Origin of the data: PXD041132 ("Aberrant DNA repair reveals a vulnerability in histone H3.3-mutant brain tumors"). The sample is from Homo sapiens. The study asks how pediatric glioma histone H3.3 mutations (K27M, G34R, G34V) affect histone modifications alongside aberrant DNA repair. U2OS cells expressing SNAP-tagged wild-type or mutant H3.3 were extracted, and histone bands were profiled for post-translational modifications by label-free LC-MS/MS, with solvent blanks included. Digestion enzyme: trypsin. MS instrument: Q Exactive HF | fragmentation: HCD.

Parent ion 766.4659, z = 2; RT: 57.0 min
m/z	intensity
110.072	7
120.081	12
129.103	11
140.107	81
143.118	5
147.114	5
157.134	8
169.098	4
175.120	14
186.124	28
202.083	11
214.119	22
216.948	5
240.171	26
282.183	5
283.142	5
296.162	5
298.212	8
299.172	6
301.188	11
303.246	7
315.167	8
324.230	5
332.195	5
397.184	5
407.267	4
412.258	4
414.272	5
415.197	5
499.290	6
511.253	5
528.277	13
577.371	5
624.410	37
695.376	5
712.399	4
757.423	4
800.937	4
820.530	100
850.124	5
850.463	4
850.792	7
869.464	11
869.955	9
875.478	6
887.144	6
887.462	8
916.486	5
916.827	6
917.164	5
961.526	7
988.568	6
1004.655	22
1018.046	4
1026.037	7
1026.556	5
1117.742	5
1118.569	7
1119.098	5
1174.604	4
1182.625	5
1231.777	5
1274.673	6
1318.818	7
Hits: {"NVSNLK[+56.0262]PVPLIGPK": "90%"}
Mods: propionylation on K6 | Molecular formula: C71H122N18O19 | Bonds covered: 9 of 13 | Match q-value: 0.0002 | From protein: Saccharopine dehydrogenase-like oxidoreductase (SCCPDH, Q8NBX0) | Protein's organism: Homo sapiens | Precursor neutral mass: 1530.917 Da
Fragment ions: 129.103 = y1-H2O+, 147.114 = y1+, 186.124 = a2+, 202.083 = internal-SN, 214.119 = b2+, 282.183 = internal-K[+56.0262]P, 283.142 = b3-H2O+, 298.212 = internal-LK[+56.0262], 301.188 = y3+, 315.167 = internal-SNL, 324.230 = internal-PLI, 397.184 = b4-H2O+, 407.267 = internal-PVPL, 412.258 = internal-NLK[+56.0262], 414.272 = y4+, 415.197 = b4+, 499.290 = internal-SNLK[+56.0262], 511.253 = b5-NH3+, 528.277 = b5+, 577.371 = internal-PVPLIG, 624.410 = y6+, 695.376 = b6-NH3+, 712.399 = b6+, 820.530 = y8+, 1004.655 = y9+, 1117.742 = y10+, 1231.777 = y11+, 1318.818 = y12+